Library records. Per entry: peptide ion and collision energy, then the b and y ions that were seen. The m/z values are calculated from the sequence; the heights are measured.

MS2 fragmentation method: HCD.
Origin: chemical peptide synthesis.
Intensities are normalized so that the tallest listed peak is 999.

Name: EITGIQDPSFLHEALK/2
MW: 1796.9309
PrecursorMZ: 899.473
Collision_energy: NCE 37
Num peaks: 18
147.11 270 y1+
243.13 609 b2+
260.20 120 y2+
331.23 240 y3+
344.18 80 b3+
401.20 460 b4+
460.28 310 y4+
514.29 50 b5+
521.29 100 y9++
597.34 759 y5+
710.42 310 y6+
857.49 140 y7+
944.52 120 y8+
1041.57 999 y9+
1156.60 210 y10+
1284.66 70 y11+
1397.74 30 y12+
1454.76 40 y13+

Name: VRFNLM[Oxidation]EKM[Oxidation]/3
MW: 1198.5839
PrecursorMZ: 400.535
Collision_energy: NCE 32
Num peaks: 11
166.05 150 y1+
256.18 140 b2+
259.15 30 b4++
294.15 160 y2+
342.16 30 y5++
403.25 90 b3+
423.19 150 y3+
517.29 999 b4+
550.77 20 y8++
570.23 200 y4+
630.37 200 b5+

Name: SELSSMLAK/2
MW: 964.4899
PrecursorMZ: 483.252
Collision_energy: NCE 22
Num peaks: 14
147.11 30 y1+
217.08 769 b2+
218.15 40 y2+
330.17 100 b3+
331.23 20 y3+
375.21 80 y7++
417.20 20 b4+
439.74 10 y8++
462.27 20 y4+
549.31 100 y5+
636.34 539 y6+
749.42 999 y7+
819.39 20 b8+
878.47 10 y8+

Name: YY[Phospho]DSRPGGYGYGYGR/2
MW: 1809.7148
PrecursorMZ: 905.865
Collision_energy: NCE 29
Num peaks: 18
175.12 30 y1+
232.14 20 y2+
407.10 20 b2+
452.23 40 y4+
522.13 10 b3+
601.79 40 y11++
645.30 999 y12++
672.31 30 y6+
702.82 50 y13++
765.26 140 b5+
824.33 20 y14++
1046.47 270 y10+
1139.42 20 b9+
1196.44 20 b10+
1359.50 20 b11+
1416.53 20 b12+
1579.59 20 b13+
1636.61 20 b14+

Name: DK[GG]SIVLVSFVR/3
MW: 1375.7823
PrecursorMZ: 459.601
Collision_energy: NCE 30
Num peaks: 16
175.12 70 y1+
274.19 70 y2+
304.18 20 y5++
329.18 20 b5++
358.17 70 b2+
421.26 200 y3+
445.20 60 b3+
508.29 999 y4+
552.31 30 b9++
558.29 160 b4+
607.36 619 y5+
657.36 360 b5+
720.44 320 y6+
770.44 270 b6+
819.51 70 y7+
869.51 10 b7+

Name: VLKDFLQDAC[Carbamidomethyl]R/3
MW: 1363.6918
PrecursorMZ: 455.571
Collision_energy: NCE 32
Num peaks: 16
175.12 250 y1+
203.60 20 y3++
213.16 110 b2+
261.11 10 y4++
335.15 210 y2+
341.25 20 b3+
406.19 659 y3+
521.21 999 y4+
576.78 290 y9++
603.35 190 b5+
633.32 80 y10++
649.27 490 y5+
716.43 70 b6+
762.36 120 y6+
909.42 120 y7+
1024.45 220 y8+

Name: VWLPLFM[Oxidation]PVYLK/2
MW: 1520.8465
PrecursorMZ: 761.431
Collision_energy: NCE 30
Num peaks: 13
147.11 50 y1+
260.20 30 y2+
286.15 999 b2+
399.24 70 b3+
423.26 30 y3+
562.31 470 y9++
618.86 130 y10++
619.38 220 y5+
766.42 60 y6+
913.49 170 y7+
1026.57 80 y8+
1123.62 699 y9+
1236.71 120 y10+

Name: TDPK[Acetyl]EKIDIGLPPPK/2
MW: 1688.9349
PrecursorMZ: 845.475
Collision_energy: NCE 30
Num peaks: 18
147.11 60 y1+
244.17 80 y2+
341.22 300 y3+
438.27 709 y4+
484.24 20 b4+
608.38 20 y6+
613.28 60 b5+
688.91 20 y12++
721.46 30 y7+
737.44 999 y13++
836.49 150 y8+
949.57 80 y9+
1077.67 30 y10+
1082.57 30 b9+
1139.59 30 b10+
1206.71 60 y11+
1252.68 150 b11+
1349.73 20 b12+

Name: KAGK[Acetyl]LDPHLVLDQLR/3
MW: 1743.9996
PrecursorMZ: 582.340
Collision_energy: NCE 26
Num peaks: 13
416.26 30 y3+
445.25 60 b8++
497.30 70 y8++
501.79 60 b9++
531.29 20 y4+
545.82 999 y9++
551.32 30 b10++
644.37 70 y5+
655.38 629 b6+
743.44 140 y6+
773.44 40 y13++
808.96 60 y14++
856.53 140 y7+

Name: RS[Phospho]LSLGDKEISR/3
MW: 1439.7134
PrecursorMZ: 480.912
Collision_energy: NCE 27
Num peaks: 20
175.12 170 y1+
262.15 130 y2+
316.69 380 y5++
324.11 80 b2+
374.20 130 y6++
375.24 470 y3+
402.71 270 y7++
459.26 120 y8++
469.23 40 b8++
502.77 40 y9++
504.28 999 y4+
524.22 140 b4+
533.75 200 b9++
559.31 70 y10++
632.37 200 y5+
637.31 80 b5+
694.33 90 b6+
747.40 90 y6+
804.42 260 y7+
809.36 270 b7+

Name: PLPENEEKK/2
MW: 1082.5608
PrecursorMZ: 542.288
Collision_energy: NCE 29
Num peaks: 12
147.11 50 y1+
211.14 270 b2+
275.21 40 y2+
404.25 10 y3+
437.22 490 y7++
493.76 60 y8++
533.29 30 y4+
647.34 40 y5+
776.38 40 y6+
873.43 999 y7+
937.46 10 b8+
986.52 30 y8+

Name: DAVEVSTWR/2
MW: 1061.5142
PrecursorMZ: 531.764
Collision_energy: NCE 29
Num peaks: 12
175.12 40 y1+
187.07 430 b2+
286.14 240 b3+
361.20 50 y2+
415.18 150 b4+
438.73 40 y7++
462.25 90 y3+
514.25 30 b5+
549.28 519 y4+
648.35 639 y5+
777.39 999 y6+
876.46 200 y7+

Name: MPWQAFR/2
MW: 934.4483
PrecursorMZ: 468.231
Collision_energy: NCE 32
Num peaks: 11
175.12 100 y1+
229.10 50 b2+
322.19 70 y2+
354.18 40 y5++
393.22 260 y3+
402.71 959 y6++
415.18 60 b3+
521.28 719 y4+
543.24 10 b4+
707.36 999 y5+
804.42 769 y6+

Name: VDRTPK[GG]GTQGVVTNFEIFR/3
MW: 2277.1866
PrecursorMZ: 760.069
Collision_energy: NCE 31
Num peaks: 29
175.12 100 y1+
285.16 40 b5++
322.19 60 y2+
371.20 90 b3+
406.22 40 b6++
434.74 30 b7++
435.27 80 y3+
472.25 200 b4+
485.26 70 b8++
549.29 80 b9++
564.31 130 y4+
577.80 150 b10++
627.33 240 b11++
655.35 40 y11++
676.87 90 b12++
711.38 200 y5+
727.39 40 b13++
811.44 180 b6+
825.43 400 y6+
868.46 100 b7+
926.47 999 y7+
969.51 110 b8+
1025.54 839 y8+
1097.57 80 b9+
1124.61 110 y9+
1154.59 80 b10+
1181.63 410 y10+
1253.66 50 b11+
1309.69 50 y11+